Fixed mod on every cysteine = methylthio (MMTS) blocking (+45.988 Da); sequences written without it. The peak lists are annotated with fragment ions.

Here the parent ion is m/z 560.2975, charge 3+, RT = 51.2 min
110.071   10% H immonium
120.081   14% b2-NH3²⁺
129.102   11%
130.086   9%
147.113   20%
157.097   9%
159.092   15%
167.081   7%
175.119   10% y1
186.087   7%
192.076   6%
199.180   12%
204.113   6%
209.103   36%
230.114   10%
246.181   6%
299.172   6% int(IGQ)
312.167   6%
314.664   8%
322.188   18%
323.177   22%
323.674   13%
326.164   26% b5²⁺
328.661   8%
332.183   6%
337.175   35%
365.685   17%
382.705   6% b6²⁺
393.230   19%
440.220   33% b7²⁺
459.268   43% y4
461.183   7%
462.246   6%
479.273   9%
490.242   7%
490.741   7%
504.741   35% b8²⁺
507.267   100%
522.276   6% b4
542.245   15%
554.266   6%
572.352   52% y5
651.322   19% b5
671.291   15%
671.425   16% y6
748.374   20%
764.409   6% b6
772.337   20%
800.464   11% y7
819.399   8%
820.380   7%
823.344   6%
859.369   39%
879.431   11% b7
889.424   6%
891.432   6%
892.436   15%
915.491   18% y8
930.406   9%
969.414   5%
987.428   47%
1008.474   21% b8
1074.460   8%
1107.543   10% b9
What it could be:
1. RVHEEIDEVIGQVR: fairly high
Modifications: none; Chemical formula: C71H119N23O24; Calculated monoisotopic mass: 1677.8798 Da; Precursor mass error: -5.5 ppm; Explained intensity: 34%; Bond coverage: 8 of 13; Precursor neutral mass: 1677.871 Da

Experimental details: Organism(s): Rattus norvegicus. Digestion was done with trypsin. Tandem mass spectra were obtained on Orbitrap Exploris 480 by means of HCD fragmentation.